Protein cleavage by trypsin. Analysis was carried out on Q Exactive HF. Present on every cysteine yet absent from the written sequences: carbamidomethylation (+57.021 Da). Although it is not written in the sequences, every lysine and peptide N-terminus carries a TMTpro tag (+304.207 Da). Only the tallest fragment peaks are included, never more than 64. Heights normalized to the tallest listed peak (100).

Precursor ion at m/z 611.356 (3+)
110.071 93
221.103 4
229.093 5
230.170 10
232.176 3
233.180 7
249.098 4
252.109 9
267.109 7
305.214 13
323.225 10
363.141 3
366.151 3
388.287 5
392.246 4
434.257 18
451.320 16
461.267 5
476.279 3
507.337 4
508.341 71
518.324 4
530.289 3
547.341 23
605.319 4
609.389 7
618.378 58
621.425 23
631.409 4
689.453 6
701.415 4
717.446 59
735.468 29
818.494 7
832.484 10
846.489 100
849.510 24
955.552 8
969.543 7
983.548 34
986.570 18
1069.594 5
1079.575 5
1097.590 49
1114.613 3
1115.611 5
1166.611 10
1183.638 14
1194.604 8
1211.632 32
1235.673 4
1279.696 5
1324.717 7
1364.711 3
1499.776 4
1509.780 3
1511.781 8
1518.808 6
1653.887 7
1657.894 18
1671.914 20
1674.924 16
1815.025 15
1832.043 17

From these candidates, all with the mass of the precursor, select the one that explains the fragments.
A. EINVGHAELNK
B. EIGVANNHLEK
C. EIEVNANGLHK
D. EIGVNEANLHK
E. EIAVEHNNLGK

Answer: E
The b and y ion matches total 3 for A, 3 for B, 3 for C, 3 for D and 16 for E.

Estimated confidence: 0.99
Fragment ions:
110.071: imm(H)
229.093: NN internal
249.098: EH-H2O internal
252.109: HN internal
267.109: EH internal
305.214: whole tag
366.151: HNN internal
434.257: b1
451.320: y1
508.341: y2
547.341: b2
618.378: b3
621.425: y3
689.453: a4
717.446: b4
735.468: y4
818.494: a5
832.484: y5-NH3
846.489: b5
849.510: y5
955.552: a6
969.543: y6-NH3
983.548: b6
986.570: y6
1069.594: a7
1079.575: b7-H2O
1097.590: b7
1115.611: y7
1183.638: a8
1194.604: b8-NH3
1211.632: b8
1324.717: b9
1364.711: b10-NH3
1832.043: precursor